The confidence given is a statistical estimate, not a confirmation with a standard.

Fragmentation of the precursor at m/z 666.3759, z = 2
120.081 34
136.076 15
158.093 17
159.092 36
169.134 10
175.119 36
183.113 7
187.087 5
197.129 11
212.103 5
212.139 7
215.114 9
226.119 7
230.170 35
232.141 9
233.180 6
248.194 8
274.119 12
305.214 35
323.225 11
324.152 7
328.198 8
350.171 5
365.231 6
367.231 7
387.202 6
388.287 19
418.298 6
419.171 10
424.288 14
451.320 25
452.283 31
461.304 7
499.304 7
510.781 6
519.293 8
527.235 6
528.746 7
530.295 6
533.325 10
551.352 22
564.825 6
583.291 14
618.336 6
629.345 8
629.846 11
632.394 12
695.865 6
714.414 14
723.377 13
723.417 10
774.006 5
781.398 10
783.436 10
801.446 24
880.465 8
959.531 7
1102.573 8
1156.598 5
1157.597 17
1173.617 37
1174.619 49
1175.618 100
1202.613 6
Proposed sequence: (tmtpro)-FVYSWIGR
Posterior probability: 0.99
Modifications: a TMTpro tag on the N-terminus
Molecular formula: C59[13C]7H95N13[15N]2O14
Theoretical neutral mass: 1330.7358 Da
Precursor mass error: +1.1 ppm
Share of listed intensity explained: 38%
Bonds covered: 6 of 7
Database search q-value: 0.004
Species: Rattus norvegicus
Measured neutral mass: 1330.737 Da
Interpreted peaks: 120.08 immonium F, 136.08 immonium Y, 158.09 y1-NH3, 159.09 immonium W, 175.12 y1, 215.11 y2-NH3, 232.14 y2, 305.21 intact tag, 328.20 y3-NH3, 350.17 int VYS, 387.20 int SWI, 424.29 a1, 452.28 b1, 551.35 b2, 618.34 y5, 714.41 b3, 781.40 y6, 783.44 b4-H2O, 801.45 b4, 880.47 y7

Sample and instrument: The sample analysed here came from Rattus norvegicus. Conditions of this sample: material: whole brain. The proteins underwent trypsin digestion. Instrument: Orbitrap Fusion, HCD.